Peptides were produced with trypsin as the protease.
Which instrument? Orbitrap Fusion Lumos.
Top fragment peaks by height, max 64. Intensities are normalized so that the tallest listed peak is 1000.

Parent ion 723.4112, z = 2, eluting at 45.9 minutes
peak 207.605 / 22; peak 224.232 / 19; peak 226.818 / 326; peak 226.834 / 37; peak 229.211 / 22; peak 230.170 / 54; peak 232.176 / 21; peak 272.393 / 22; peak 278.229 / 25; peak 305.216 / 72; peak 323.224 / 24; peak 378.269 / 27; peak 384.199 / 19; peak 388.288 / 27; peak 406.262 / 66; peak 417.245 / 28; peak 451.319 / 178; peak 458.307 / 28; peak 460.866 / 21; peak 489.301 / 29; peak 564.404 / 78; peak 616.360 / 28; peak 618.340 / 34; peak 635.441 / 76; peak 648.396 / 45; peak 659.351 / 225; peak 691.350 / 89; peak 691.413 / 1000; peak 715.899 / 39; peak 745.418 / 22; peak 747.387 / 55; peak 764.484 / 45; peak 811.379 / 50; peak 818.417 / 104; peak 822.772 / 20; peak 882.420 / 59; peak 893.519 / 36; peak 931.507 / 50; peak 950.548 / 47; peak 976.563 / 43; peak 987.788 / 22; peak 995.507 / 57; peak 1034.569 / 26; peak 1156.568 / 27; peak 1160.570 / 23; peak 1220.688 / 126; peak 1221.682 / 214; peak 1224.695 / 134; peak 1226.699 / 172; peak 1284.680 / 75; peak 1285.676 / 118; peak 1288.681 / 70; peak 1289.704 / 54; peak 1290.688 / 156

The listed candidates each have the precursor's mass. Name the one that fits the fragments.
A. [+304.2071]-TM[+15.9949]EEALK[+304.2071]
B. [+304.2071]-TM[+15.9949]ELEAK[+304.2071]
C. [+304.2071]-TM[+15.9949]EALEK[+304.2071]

Which one? A, [+304.2071]-TM[+15.9949]EEALK[+304.2071]. b and y ions matched: 9 for A, 5 for B and 5 for C.

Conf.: 99%
Peak assignments: 305.216 cleaved tag, 378.269 a1, 406.262 b1, 451.319 y1, 489.301 b2-CH4SO, 564.404 y2, 618.340 b3-CH4SO, 635.441 y3, 691.413 precursor-CH4SO^2, 747.387 b4-CH4SO, 764.484 y4, 811.379 b4, 818.417 b5-CH4SO, 882.420 b5, 893.519 y5, 931.507 b6-CH4SO, 976.563 y6-CH4SO, 995.507 b6